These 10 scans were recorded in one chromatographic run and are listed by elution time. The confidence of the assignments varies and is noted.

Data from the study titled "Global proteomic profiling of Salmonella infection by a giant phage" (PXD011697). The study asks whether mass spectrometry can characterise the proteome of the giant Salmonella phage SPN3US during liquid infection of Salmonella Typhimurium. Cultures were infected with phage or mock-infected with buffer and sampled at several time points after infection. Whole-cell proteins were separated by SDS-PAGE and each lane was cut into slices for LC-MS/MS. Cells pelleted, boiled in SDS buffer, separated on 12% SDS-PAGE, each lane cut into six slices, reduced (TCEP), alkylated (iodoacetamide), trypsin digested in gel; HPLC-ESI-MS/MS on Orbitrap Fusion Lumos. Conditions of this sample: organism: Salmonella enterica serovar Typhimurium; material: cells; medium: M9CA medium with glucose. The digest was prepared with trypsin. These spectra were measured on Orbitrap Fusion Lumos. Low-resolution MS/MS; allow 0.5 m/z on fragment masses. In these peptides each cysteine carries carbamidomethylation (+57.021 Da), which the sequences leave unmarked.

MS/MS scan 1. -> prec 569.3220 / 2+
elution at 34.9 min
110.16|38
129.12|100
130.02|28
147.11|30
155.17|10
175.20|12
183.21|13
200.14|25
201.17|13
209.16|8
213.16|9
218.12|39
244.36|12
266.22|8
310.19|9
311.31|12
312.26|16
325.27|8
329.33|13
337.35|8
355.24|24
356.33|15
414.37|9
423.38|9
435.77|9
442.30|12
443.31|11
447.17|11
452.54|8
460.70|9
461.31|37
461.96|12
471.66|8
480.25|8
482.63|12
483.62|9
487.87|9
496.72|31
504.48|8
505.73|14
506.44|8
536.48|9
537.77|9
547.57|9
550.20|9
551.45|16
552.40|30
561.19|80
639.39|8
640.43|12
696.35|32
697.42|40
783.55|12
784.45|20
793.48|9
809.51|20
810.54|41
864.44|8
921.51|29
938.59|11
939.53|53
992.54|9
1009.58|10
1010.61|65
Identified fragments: 147.11 y1 | 218.12 y2 | 355.24 y3 | 639.39 y6 | 696.35 y7 | 809.51 y8 | 938.59 y9 | 1009.58 y10 | 200.14 b2 | 442.30 b4 | 783.55 b8 | 129.12 y1-H2O | 921.51 y9-NH3 | 992.54 y10-NH3 | 183.21 b2-NH3 | 414.37 a4 | 460.70 b9²⁺ or y9-H2O²⁺ | 496.72 b10²⁺ or y10-H2O²⁺ | 561.19 parent-NH3²⁺ | 110.16 imm. H
Best candidate: KAELGGNIHAK (prob. 0.99)
Error: -0.7 ppm; Matched intensity: 44%; Cleavages seen: 8 of 10

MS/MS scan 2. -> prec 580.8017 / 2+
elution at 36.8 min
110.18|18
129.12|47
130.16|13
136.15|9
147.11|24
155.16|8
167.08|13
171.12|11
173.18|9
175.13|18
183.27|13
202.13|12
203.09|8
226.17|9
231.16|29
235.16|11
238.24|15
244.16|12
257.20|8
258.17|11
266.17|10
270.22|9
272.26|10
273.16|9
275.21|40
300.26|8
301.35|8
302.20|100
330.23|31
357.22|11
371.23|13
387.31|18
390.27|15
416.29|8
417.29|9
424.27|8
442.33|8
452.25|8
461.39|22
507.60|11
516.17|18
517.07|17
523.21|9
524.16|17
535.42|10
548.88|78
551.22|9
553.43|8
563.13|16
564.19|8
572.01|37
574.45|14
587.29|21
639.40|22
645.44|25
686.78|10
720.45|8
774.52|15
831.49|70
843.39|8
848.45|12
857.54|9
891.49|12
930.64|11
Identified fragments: 147.11 y1 | 275.21 y2 | 390.27 y3 | 461.39 y4 | 574.45 y5 | 645.44 y6 | 774.52 y7 | 831.49 y8 | 416.29 y8²⁺ | 930.64 y9 | 231.16 b2 | 330.23 b3 | 387.31 b4 | 516.17 b5 | 587.29 b6 | 129.12 y1-H2O | 257.20 y2-H2O | 302.20 a3 | 572.01 parent-H2O²⁺
Best candidate: [Acetyl]-MGVGEAIADKK (prob. 0.99)
Error: -1.6 ppm; Matched intensity: 50%; Cleavages seen: 9 of 10

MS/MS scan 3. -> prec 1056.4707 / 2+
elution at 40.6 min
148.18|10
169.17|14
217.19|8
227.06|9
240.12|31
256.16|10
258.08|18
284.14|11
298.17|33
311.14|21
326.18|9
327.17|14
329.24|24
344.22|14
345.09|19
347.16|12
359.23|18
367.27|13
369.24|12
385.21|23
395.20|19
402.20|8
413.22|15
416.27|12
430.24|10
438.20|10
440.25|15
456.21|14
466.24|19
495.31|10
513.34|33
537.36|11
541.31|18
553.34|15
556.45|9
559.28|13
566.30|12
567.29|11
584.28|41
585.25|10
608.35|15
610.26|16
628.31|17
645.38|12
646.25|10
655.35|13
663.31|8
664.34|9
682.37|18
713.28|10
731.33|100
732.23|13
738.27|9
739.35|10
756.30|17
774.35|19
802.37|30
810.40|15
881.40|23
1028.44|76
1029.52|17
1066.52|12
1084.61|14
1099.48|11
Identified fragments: 148.18 y1 | 347.16 y3 | 731.33 y7 | 802.37 y8 | 1028.44 y10 | 1099.48 y11 | 559.28 b5 | 774.35 b7 | 1084.61 b11 | 329.24 y3-H2O | 713.28 y7-H2O | 284.14 b3-H2O | 413.22 b4-H2O | 541.31 b5-H2O | 628.31 b6-H2O | 756.30 b7-H2O | 1066.52 b11-H2O | 732.23 y7 iso1 | 1029.52 y10 iso1
Best candidate: EATEQSQPAAAPEAPASEQAE (prob. 0.90)
Error: -1.1 ppm; Matched intensity: 39%; Cleavages seen: 8 of 20

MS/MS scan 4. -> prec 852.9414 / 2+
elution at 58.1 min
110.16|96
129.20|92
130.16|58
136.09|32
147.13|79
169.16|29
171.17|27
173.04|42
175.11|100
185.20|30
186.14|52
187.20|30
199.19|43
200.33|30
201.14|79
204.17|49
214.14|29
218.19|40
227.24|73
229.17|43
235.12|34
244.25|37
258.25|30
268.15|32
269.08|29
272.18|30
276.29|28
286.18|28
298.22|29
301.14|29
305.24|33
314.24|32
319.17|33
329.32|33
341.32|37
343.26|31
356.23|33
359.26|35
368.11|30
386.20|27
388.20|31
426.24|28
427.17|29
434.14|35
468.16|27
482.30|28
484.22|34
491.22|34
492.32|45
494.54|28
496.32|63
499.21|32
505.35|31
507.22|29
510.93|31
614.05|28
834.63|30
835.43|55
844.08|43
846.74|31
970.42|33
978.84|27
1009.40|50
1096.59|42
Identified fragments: 147.13 y1 | 204.17 y2 | 319.17 y3 | 434.14 y4 | 1009.40 y9 | 505.35 y9²⁺ | 201.14 b2 | 314.24 b3 | 186.14 y2-H2O | 301.14 y3-H2O | 286.18 a3 | 844.08 parent-H2O²⁺ | 110.16 imm. H | 136.09 imm. Y
Best candidate: TVLTHSGVLYVTDDGK (prob. 0.80)

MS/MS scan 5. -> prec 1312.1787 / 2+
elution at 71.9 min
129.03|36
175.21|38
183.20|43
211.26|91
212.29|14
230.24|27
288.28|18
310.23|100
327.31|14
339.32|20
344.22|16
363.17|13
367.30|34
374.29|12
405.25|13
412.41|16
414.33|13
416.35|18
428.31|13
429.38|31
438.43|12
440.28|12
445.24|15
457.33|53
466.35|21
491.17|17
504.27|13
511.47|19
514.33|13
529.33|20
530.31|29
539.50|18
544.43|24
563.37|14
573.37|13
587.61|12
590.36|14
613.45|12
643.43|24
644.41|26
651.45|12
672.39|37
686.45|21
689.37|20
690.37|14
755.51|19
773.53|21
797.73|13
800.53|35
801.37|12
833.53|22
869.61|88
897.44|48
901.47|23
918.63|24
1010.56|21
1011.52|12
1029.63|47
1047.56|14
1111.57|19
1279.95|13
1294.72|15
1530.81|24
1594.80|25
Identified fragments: 175.21 y1 | 288.28 y2 | 416.35 y4 | 563.37 y5 | 897.44 y8 | 1010.56 y9 | 1111.57 y10 | 1594.80 y15 | 230.24 b2 | 327.31 b3 | 440.28 b4 | 539.50 b5 | 686.45 b6 | 773.53 b7 | 901.47 b9 | 1029.63 b10 | 310.23 b3-NH3 | 755.51 b7-H2O | 412.41 a4 | 511.47 a5
Best candidate: TKPIVFSGAQPSGELTIGNYM[Oxidation]GALR (prob. 0.99)
Error: -1.8 ppm; Matched intensity: 34%; Cleavages seen: 15 of 24

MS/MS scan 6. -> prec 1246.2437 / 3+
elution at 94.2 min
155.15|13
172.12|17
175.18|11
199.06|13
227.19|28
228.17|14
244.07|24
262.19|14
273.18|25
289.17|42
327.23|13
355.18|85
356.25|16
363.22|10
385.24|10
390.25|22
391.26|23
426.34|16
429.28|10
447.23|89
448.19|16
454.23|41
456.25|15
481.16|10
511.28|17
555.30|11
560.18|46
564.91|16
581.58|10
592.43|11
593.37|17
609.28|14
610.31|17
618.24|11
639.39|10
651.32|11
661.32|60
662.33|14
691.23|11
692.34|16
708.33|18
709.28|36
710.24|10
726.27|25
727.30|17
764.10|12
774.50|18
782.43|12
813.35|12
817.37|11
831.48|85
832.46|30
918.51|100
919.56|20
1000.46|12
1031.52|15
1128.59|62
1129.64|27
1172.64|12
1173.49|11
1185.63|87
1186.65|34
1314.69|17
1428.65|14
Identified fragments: 175.18 y1 | 289.17 y3 | 390.25 y4 | 447.23 y5 | 560.18 y6 | 661.32 y7 | 774.50 y8 | 831.48 y9 | 918.51 y10 | 1031.52 y11 | 1128.59 y12 | 564.91 y12²⁺ | 1185.63 y13 | 593.37 y13²⁺ | 172.12 b2 | 429.28 y5-H2O | 448.19 y5 iso1 | 662.33 y7 iso1 | 832.46 y9 iso1 | 919.56 y10 iso1 | 1129.64 y12 iso1 | 1186.65 y13 iso1
Best candidate: GNM[Oxidation]PEQVPEHM[Oxidation]ASLWGDYTFNDGPLSGLTLGTGGR (prob. 0.85)
Error: +4.3 ppm; Matched intensity: 54%; Cleavages seen: 13 of 34

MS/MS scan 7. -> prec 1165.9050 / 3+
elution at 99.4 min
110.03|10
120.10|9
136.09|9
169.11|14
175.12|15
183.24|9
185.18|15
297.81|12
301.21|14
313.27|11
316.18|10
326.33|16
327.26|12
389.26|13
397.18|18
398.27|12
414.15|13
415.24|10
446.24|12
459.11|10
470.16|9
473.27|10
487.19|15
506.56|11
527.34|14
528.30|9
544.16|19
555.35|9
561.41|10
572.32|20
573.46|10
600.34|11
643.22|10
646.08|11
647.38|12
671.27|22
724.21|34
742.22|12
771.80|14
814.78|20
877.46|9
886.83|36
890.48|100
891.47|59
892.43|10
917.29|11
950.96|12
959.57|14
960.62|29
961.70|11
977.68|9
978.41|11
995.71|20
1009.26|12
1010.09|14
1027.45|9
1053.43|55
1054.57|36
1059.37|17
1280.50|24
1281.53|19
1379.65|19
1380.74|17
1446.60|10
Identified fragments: 175.12 y1 | 446.24 y4 | 397.18 y7²⁺ | 890.48 y8 | 1053.43 y9 | 527.34 y9²⁺ | 1280.50 y11 | 1379.65 y12 | 301.21 b3 | 487.19 b5 | 600.34 b6 | 1446.60 b13 | 724.21 b13²⁺ | 886.83 b16²⁺ | 1059.37 b19²⁺ | 169.11 b2-NH3 | 470.16 b5-NH3 | 877.46 b16-H2O²⁺ | 572.32 a6 | 950.96 b17-H2O²⁺ or b25³⁺ | 110.03 imm. H | 120.10 imm. F | 136.09 imm. Y | 891.47 y8 iso1 | 1054.57 y9 iso1 | 1281.53 y11 iso1 | 1380.74 y12 iso1
Best candidate: GQDDAIMEQHHIAPIDM[Oxidation]VVVNLYPFAETVAR (prob. 0.98)
Error: -0.9 ppm; Matched intensity: 57%; Cleavages seen: 12 of 30

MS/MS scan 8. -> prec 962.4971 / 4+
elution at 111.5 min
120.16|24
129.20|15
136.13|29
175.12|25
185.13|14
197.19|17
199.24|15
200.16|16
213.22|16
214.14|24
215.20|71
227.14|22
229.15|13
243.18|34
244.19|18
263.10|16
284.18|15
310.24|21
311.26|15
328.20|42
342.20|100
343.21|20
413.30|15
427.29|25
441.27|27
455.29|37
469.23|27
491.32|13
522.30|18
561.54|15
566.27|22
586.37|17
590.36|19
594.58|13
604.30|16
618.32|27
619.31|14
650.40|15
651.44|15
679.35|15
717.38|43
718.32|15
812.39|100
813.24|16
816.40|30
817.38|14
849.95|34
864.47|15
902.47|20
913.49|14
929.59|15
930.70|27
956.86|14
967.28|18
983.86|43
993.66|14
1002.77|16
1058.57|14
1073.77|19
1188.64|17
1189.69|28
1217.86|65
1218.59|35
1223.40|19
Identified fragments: 175.12 y1 | 864.47 y8 | 993.66 y9 | 561.54 y10²⁺ | 983.86 y17²⁺ | 1217.86 y22²⁺ | 812.39 y22³⁺ | 849.95 y23³⁺ | 930.70 y25³⁺ | 243.18 b2 | 469.23 b4 | 1058.57 b9 | 1218.59 y11-H2O | 566.27 b5-H2O | 679.35 b6-H2O | 215.20 a2 | 441.27 a4 | 120.16 imm. F | 136.13 imm. Y
Best candidate: ELPEDIYVVIEIPANADPIKYEVDKESGALFVDR (prob. 0.90)
Error: -0.6 ppm; Matched intensity: 40%; Cleavages seen: 10 of 33

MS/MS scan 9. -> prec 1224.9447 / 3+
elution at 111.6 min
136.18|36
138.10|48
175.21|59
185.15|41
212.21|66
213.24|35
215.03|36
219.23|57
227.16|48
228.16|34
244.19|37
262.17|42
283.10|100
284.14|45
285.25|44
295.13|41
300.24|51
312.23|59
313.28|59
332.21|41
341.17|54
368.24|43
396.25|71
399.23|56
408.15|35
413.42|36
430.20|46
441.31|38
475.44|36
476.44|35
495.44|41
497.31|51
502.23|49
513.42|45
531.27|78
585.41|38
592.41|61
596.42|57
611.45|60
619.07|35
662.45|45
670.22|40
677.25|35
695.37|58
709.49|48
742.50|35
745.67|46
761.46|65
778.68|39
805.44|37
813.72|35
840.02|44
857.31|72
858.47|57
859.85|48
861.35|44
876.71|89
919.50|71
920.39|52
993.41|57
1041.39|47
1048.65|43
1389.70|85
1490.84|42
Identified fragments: 175.21 y1 | 662.45 y5 | 761.46 y6 | 876.71 y7 | 1048.65 y9 | 1389.70 y12 | 1490.84 y13 | 993.41 y18²⁺ | 219.23 b2 | 430.20 b4 | 531.27 b5 | 1041.39 b10
Best candidate: AM[Oxidation]PNTPSLVNAGMTSVTPNALVTPEDTADVLNIFR (prob. 0.90)
Error: -1.4 ppm; Matched intensity: 22%; Cleavages seen: 12 of 34

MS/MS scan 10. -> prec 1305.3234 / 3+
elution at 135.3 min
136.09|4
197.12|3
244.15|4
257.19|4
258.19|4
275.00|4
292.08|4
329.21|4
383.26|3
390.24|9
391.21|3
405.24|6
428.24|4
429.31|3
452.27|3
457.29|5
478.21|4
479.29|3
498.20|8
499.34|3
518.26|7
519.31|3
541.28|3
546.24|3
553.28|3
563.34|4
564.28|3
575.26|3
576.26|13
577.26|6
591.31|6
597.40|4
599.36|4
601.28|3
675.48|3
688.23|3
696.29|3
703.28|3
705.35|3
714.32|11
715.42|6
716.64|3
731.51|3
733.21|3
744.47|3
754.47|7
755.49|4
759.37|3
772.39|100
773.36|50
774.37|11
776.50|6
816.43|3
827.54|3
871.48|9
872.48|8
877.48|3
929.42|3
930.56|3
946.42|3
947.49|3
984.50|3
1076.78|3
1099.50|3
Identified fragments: 390.24 y3 | 576.26 y5 | 675.48 y6 | 772.39 y7 | 871.48 y8 | 984.50 y9 | 478.21 b4 | 591.31 b5 | 705.35 b6 | 776.50 b7 | 946.42 b9 | 1099.50 b20²⁺ | 257.19 y2-H2O | 258.19 y2-NH3 | 759.37 b7-NH3 | 929.42 b9-NH3 | 391.21 y3 iso1 | 577.26 y5 iso1 | 773.36 y7 iso1
Best candidate: YAENINAGLFDYPVLM[Oxidation]AADILLYQTNLVPVGEDQK (prob. 0.90)
Error: -0.3 ppm; Matched intensity: 57%; Cleavages seen: 12 of 34